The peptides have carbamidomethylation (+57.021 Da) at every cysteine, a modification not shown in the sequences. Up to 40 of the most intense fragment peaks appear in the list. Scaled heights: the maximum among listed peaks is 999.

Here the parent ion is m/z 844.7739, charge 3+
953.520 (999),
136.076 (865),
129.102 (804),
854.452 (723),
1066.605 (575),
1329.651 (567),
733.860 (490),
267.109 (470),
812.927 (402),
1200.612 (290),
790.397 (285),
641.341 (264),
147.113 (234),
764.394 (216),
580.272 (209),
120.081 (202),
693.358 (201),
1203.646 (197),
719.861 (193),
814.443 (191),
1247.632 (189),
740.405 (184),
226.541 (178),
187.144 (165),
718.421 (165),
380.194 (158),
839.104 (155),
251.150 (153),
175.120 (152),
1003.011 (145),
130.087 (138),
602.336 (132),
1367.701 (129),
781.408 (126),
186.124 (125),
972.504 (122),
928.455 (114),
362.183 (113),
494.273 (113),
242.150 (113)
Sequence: KGTLQSLDELDEHLVNVFAFTR
Est. probability: 0.99
Modifications: none
Calculated monoisotopic mass: 2531.3020 Da
Precursor mass error: -0.8 ppm
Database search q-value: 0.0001
Protein: Protein translocase subunit SecA (secA, H9UDU6)
Position in protein: 49-70
Protein's organism: Fervidobacterium pennivorans
Neutral mass: 2531.300 Da
Interpreted peaks: 120.08 -> immonium F | 175.12 -> y1 | 186.12 -> b2 | 242.15 -> int(LQ) | 251.15 -> int(HL) | 267.11 -> int(EH) | 362.18 -> int(EHL-H2O) | 380.19 -> int(EHL) | 494.27 -> y4 | 602.34 -> y10 2+ | 641.34 -> y5 | 733.86 -> b13 2+ | 740.41 -> y6 | 790.40 -> b14 2+ | 839.10 -> precursor-NH3 3+ | 854.45 -> y7 | 953.52 -> y8 | 972.50 -> b9 | 1003.01 -> y17 2+ | 1066.61 -> y9 | 1200.61 -> b11 | 1329.65 -> b12

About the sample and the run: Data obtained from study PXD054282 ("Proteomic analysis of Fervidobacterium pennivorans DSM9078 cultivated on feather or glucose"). The sample was sourced from Fervidobacterium pennivorans DSM 9078. Experimental condition: strain: DSM 9078; genome: CP003260. Enzymatic digestion was performed using trypsin. Instrument used: Orbitrap Exploris 480.